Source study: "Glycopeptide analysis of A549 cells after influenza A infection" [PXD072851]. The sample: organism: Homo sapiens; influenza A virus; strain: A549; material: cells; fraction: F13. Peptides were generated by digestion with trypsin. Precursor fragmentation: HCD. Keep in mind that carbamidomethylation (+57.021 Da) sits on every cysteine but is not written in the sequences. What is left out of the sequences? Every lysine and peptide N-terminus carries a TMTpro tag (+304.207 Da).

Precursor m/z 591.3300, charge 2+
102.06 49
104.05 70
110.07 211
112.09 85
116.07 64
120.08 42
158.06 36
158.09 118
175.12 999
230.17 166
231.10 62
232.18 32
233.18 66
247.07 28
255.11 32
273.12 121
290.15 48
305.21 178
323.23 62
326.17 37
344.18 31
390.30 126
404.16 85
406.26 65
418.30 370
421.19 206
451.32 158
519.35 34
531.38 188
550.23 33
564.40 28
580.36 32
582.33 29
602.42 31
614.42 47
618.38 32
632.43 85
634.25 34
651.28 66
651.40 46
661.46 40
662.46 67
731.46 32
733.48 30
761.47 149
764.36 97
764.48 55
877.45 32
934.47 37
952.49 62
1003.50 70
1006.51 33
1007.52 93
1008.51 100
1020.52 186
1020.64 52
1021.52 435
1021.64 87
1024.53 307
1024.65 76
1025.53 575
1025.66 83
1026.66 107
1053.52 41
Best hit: LITEMDR (almost certain, 99%)
Chemical formula: C44[13C]7H89N11[15N]2O16S; Mass error: +0.7 ppm; Backbone bonds with an ion: 6 of 6; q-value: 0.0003; Source protein: Golgin subfamily B member 1 (GOLGB1, Q14789); Organism: Homo sapiens; Neutral mass: 1180.645 Da
Peak labels: [(175.12, "y1"), (418.30, "b1"), (421.19, "y3"), (531.38, "b2"), (305.21, "tag ion"), (761.47, "b4"), (390.30, "a1"), (273.12, "y2-NH3"), (158.09, "y1-NH3"), (764.36, "y6"), (404.16, "y3-NH3"), (632.43, "b3"), (112.09, "immonium R-NH3"), (104.05, "immonium M"), (651.28, "y5"), (231.10, "internal TE"), (102.06, "immonium E"), (290.15, "y2"), (614.42, "b3-H2O"), (326.17, "internal ITE-H2O"), (634.25, "y5-NH3"), (550.23, "y4"), (344.18, "internal ITE"), (733.48, "a4"), (582.33, "p-H2O²⁺"), (247.07, "internal MD")]